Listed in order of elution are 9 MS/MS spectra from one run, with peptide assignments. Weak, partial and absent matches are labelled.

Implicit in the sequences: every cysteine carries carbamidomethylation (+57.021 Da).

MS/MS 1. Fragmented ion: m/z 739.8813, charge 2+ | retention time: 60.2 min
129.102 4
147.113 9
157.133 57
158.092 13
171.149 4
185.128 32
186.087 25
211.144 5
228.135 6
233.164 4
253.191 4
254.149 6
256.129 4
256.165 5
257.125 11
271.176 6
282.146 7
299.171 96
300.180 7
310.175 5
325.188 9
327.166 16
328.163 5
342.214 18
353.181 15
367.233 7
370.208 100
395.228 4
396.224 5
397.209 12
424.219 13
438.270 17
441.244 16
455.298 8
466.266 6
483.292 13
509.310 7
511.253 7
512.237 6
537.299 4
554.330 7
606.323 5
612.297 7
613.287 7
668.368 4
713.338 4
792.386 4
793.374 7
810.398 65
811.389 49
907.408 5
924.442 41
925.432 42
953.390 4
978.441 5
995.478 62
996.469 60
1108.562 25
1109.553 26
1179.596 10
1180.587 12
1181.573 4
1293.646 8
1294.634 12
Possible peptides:
  AINALANPTTNSYK selected as M+1 - probable, 85%
Formula: C64H104N18O22
Stretches of unproven order: A1-I2, P8-T9
Identified fragments: 129.102 is y1-H2O, 147.113 is y1, 157.133 is a2, 158.092 is internal NA-CO, 185.128 is b2, 186.087 is internal NA, 228.135 is internal IN, 256.165 is internal ALA, 271.176 is a3, 282.146 is b3-NH3, 299.171 is b3, 310.175 is y2, 342.214 is a4, 353.181 is b4-NH3, 370.208 is b4, 396.224 is internal LANP, 397.209 is y3, 455.298 is a5, 466.266 is b5-NH3, 483.292 is b5, 511.253 is y4, 537.299 is b6-NH3, 554.330 is b6, 612.297 is y5, 668.368 is b7, 792.386 is y7-H2O, 793.374 is y7-NH3, 810.398 is y7, 907.408 is y8-NH3, 924.442 is y8, 995.478 is y9, 1108.562 is y10, 1179.596 is y11, 1293.646 is y12

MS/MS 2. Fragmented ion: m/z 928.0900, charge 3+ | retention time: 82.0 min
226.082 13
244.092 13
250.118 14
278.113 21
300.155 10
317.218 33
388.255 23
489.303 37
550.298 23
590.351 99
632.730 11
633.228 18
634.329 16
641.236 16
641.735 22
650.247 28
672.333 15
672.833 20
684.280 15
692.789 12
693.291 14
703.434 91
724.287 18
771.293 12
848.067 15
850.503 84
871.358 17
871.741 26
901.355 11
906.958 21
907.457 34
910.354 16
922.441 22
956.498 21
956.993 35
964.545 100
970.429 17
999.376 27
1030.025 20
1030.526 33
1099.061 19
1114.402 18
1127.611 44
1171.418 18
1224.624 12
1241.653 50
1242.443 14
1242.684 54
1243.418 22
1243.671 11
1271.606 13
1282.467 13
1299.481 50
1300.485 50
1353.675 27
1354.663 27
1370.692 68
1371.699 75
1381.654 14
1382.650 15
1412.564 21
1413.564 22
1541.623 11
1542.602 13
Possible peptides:
  SDNTSEHNNN(deam)GAGIENYNFITTAGLK - probable, 95%
Formula: C116H176N34O46
Stretches of unproven order: S1-H7, A12-G13, G24-K26
Identified fragments: 226.082 is internal EN-H2O, 244.092 is internal EN, 250.118 is internal NY-CO, 278.113 is internal NY, 300.155 is internal GIE, 317.218 is y3, 388.255 is y4, 489.303 is y5, 590.351 is y6, 641.236 is b13-H2O 2+, 641.735 is b13-NH3 2+, 650.247 is b13 2+, 703.434 is y7, 771.293 is b7, 850.503 is y8, 901.355 is b17-NH3 2+, 964.545 is y9, 999.376 is b9, 1114.402 is b10, 1127.611 is y10, 1171.418 is b11, 1224.624 is y11-NH3, 1241.653 is y11, 1282.467 is b13-NH3, 1299.481 is b13, 1300.485 is b13 13C, 1353.675 is y12-NH3, 1370.692 is y12, 1371.699 is y12 13C, 1412.564 is b14, 1413.564 is b14 13C

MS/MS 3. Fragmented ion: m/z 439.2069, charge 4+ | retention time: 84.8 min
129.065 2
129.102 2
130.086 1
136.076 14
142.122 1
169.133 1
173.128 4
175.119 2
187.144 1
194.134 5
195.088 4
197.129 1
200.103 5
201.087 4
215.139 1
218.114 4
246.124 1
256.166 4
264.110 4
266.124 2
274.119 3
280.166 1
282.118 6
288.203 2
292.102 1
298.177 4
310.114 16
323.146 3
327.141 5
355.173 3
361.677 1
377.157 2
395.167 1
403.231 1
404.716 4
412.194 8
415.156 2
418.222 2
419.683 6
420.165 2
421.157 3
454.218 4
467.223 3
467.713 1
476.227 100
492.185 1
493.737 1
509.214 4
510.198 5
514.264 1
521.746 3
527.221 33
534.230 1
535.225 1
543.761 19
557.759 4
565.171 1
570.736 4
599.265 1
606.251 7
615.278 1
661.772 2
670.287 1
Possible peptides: not identified

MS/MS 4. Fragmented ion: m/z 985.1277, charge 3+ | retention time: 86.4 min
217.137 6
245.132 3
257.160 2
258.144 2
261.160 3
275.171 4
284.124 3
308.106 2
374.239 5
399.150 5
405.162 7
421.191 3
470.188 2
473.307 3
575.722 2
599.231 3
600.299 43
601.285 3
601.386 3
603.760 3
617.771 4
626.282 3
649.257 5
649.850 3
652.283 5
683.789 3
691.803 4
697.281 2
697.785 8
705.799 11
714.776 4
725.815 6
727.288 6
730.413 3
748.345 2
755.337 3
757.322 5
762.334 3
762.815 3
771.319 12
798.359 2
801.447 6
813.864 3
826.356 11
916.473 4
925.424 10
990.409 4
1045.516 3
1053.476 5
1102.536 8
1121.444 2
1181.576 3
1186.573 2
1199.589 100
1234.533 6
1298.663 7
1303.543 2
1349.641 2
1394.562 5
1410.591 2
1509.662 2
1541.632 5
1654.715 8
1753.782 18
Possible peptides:
  MICYGASSHNLCFLVPGEDAEQVVQK selected as M+1 - confident, 99%
Formula: C127H198N34O41S3
Stretches of unproven order: M1-I2, Y4-N10, E21-Q22, Q25-K26
Identified fragments: 217.137 is a2, 245.132 is b2, 257.160 is y2-H2O, 258.144 is y2-NH3, 261.160 is internal FL, 275.171 is y2, 284.124 is internal PGE, 308.106 is internal CF, 374.239 is y3, 399.150 is internal PGED, 405.162 is b3, 421.191 is internal LCF, 470.188 is internal PGEDA, 473.307 is y4, 599.231 is internal PGEDAE, 600.299 is y11 2+, 617.771 is b11 2+, 697.785 is b12 2+, 730.413 is y6, 771.319 is b13 2+, 801.447 is y7, 916.473 is y8, 1045.516 is y9, 1102.536 is y10, 1121.444 is b10, 1181.576 is y11-H2O, 1199.589 is y11, 1234.533 is b11, 1298.663 is y12, 1394.562 is b12, 1541.632 is b13, 1654.715 is b14, 1753.782 is b15

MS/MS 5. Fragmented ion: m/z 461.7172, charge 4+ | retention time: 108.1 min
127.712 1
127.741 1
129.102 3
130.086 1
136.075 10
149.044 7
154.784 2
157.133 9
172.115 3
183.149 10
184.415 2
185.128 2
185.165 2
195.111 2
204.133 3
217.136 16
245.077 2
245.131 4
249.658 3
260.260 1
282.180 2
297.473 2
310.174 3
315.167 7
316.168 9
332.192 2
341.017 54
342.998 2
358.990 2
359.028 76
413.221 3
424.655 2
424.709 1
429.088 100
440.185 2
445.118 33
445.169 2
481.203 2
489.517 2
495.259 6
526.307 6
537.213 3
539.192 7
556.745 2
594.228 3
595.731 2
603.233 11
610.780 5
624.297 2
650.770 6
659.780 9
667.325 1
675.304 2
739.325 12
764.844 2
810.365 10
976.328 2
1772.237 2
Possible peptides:
  MIAPILDEIADEYQGK, carrying a calcium ion in place of two protons (+37.947 Da) at an undetermined site - probable, 90%
Identified fragments: 129.102 is y1-H2O, 130.086 is y1-NH3, 136.075 is immonium Y, 204.133 is y2, 217.136 is a2, 245.131 is b2, 282.180 is internal IAP, 315.167 is y3-NH3, 316.168 is b3, 332.192 is y3, 413.221 is b4, 495.259 is y4, 526.307 is b5, 594.228 is y10-H2O 2+, 603.233 is y10 2+, 624.297 is y5, 650.770 is y11-H2O 2+, 659.780 is y11 2+, 739.325 is y6, 764.844 is y13 2+, 810.365 is y7

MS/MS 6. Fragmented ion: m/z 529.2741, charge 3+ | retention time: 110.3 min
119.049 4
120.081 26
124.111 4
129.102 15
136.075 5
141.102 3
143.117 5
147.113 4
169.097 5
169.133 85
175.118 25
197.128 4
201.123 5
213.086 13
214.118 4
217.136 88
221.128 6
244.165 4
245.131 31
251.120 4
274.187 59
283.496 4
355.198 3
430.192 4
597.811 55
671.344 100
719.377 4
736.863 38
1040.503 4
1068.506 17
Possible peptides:
  IMFPMIISVEEVR with a sodium ion in place of a proton (+21.982 Da); the site is not settled - possible, 40%
Identified fragments: 120.081 is immonium F, 175.118 is y1, 201.123 is internal IS, 217.136 is a2, 245.131 is b2, 274.187 is y2, 597.811 is y10 2+, 671.344 is y11 2+, 736.863 is y12 2+

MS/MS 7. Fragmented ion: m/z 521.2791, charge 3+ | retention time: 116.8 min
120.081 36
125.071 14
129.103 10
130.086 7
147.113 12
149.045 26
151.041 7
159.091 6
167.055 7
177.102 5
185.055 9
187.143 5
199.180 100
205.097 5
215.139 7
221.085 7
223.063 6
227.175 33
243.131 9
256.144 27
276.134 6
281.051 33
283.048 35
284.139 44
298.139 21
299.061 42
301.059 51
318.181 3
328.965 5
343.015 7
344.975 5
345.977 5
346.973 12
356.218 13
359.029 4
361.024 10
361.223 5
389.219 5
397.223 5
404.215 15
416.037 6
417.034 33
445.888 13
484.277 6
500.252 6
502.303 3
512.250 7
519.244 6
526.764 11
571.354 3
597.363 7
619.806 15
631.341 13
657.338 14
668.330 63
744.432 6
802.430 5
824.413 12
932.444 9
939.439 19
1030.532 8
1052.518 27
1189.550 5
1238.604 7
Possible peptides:
  LLPWIDGLLDAGEK with a sodium ion in place of a proton (+21.982 Da) (unlocalised) - probable, 90%
Identified fragments: 129.103 is y1-H2O, 130.086 is y1-NH3, 147.113 is y1, 159.091 is immonium W, 199.180 is a2, 227.175 is b2, 298.139 is y2, 397.223 is internal LPW, 445.888 is y12 3+, 512.250 is internal PWID, 526.764 is y10 2+, 619.806 is y11 2+, 668.330 is y12 2+, 824.413 is y8, 939.439 is y9, 1052.518 is y10, 1238.604 is y11

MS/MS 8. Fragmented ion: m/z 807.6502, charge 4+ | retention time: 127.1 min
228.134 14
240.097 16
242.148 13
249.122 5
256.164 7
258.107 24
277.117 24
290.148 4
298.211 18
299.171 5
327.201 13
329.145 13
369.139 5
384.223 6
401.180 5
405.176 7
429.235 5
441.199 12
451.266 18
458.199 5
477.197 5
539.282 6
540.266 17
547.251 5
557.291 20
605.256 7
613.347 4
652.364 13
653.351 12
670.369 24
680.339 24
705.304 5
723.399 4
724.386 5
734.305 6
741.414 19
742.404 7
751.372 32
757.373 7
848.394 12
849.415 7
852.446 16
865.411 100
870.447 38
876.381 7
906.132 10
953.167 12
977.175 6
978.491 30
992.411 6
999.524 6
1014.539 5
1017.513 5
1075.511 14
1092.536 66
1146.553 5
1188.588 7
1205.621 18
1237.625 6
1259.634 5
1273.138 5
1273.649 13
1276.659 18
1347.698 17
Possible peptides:
  QLTDVLAEFEQEAEQFAALNINANDYLR selected as M+2 - confident, 99%
Formula: C142H217N37O49
Stretches of unproven order: Q1-L2, T3-V5, Q11-F16, N24-D25, Y26-R28
Identified fragments: 228.134 is internal LN, 240.097 is internal EQ-H2O, 242.148 is b2, 249.122 is internal EF-CO, 256.164 is internal AAL, 258.107 is internal EQ, 277.117 is internal EF, 290.148 is internal FAA, 299.171 is internal ALN, 329.145 is internal QEA, 405.176 is internal FEQ, 429.235 is internal LTDV, 441.199 is b4-NH3, 451.266 is y3, 477.197 is internal AEFE, 539.282 is b5-H2O, 540.266 is b5-NH3, 557.291 is b5, 652.364 is b6-H2O, 653.351 is b6-NH3, 670.369 is b6, 680.339 is y5, 723.399 is b7-H2O, 724.386 is b7-NH3, 741.414 is b7, 751.372 is y6, 848.394 is y7-NH3, 852.446 is b8-H2O, 865.411 is y7, 870.447 is b8, 978.491 is y8, 999.524 is b9-H2O, 1017.513 is b9, 1075.511 is y9-NH3, 1092.536 is y9, 1146.553 is b10, 1188.588 is y10-NH3, 1205.621 is y10, 1259.634 is y11-NH3, 1276.659 is y11, 1347.698 is y12

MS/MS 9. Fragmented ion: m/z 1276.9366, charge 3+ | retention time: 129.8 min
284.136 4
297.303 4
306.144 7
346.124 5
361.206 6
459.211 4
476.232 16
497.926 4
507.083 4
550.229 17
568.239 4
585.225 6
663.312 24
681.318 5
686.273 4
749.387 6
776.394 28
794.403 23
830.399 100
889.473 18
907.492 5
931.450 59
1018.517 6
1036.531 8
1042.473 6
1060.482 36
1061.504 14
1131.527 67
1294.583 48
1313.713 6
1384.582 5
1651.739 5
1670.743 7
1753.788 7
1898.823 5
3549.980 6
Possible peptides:
  SFAFDLLLELYDNELQYTDELYAETPWADDVK selected as M+2 - probable, 90%
Formula: C177H252N36O59
Stretches of unproven order: S1-A3, F4-D5, L10-T18, D19-L21, P26-A28, D30-K32
Identified fragments: 284.136 is internal PW, 306.144 is b3, 346.124 is internal TDE, 361.206 is y3, 459.211 is y4-NH3, 476.232 is y4, 550.229 is b5-H2O, 568.239 is b5, 585.225 is internal PWADD, 663.312 is b6-H2O, 681.318 is b6, 776.394 is b7-H2O, 794.403 is b7, 830.399 is y7, 889.473 is b8-H2O, 907.492 is b8, 931.450 is y8, 1018.517 is b9-H2O, 1036.531 is b9, 1042.473 is y9-H2O, 1060.482 is y9, 1131.527 is y10, 1294.583 is y11, 1651.739 is y14, 1898.823 is y16-NH3

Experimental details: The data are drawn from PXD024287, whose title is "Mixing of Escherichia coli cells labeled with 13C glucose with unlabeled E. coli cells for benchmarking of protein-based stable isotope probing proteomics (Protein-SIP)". This one is from Escherichia coli. Conditions of this sample: strain: K-12; material: cell pellet; medium: M9 minimal medium with glucose. Protease for the digest: trypsin. These are HCD spectra acquired on Q Exactive Plus.